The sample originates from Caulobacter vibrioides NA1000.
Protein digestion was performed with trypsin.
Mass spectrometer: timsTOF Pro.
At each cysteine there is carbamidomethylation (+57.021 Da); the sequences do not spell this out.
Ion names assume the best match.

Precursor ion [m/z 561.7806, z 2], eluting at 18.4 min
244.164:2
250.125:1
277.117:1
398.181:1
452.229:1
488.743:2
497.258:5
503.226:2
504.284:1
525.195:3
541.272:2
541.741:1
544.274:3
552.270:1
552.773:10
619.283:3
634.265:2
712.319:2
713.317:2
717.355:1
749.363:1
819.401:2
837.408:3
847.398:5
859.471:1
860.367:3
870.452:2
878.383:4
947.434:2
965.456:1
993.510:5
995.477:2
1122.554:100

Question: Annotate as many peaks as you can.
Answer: 1122.554 [p] | 552.773 [p-H2O²⁺] | 847.398 [b7] | 497.258 [y8²⁺] | 993.510 [y8] | 619.283 [b5] | 837.408 [y7] | 544.274 [y5-NH3] | 819.401 [y7-H2O] | 488.743 [y8-NH3²⁺]

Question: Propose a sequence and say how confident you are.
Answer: ERFEGVETR (almost certain)

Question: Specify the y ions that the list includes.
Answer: y7 and y8.

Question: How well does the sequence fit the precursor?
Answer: Using the theoretical m/z of 561.7805, one obtains an error of +0.1 ppm.

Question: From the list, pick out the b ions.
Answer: b5 and b7.